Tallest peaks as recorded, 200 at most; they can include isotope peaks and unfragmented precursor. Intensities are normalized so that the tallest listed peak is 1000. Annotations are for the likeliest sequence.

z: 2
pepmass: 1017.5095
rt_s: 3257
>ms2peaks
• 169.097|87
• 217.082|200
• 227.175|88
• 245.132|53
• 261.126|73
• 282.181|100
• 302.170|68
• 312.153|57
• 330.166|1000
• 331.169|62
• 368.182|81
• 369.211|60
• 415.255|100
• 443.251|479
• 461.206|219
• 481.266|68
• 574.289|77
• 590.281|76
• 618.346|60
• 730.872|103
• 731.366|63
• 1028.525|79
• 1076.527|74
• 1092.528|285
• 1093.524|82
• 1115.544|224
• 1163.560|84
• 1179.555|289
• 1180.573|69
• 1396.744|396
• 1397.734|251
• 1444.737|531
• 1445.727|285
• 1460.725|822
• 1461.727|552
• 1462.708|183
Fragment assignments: 618.346: y6+, 1092.528: y10+, 1179.555: y11+ +S, 590.281: y11++, 1460.725: y14+ +PAL, 730.872: y14++, 217.082: b2+ +TD, 330.166: b3+ +I, 443.251: b4+ +L, 574.289: b5+ +M, 415.255: y4-NH3+, 1028.525: y10-CH4SO+, 312.153: b3-H2O+, 302.170: a3+, 169.097: int PA, 227.175: int IL, 245.132: int LM, 282.181: int PAL, 369.211: int PALS, 331.169: b3+ isotope, 1093.524: y10+ isotope, 1461.727: y14+ isotope
Best hit: TDILMPALSPTM[Oxidation]EEGTLAK
How sure: 90%
Not ruled out: none found
Precursor error: -0.8 ppm
Cleavages seen: 7 of 18
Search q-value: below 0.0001
Protein: Pyruvate dehydrogenase E1 component subunit beta (CCNA_01800, A0A0H3C950)
Protein positions: 2-20
Taxon: Caulobacter vibrioides
Order not fixed by the main ion series: T1-D2, P6-L8, P10-E13, E14-K19

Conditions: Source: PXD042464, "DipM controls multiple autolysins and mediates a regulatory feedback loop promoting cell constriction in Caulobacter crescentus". Sample: Caulobacter vibrioides. Sample conditions: strain: NA1000 derivative; material: cells; extract: anti-FLAG co-immunoprecipitation after formaldehyde crosslinking. Digest: trypsin. Spectra were recorded on Q Exactive Plus using HCD fragmentation.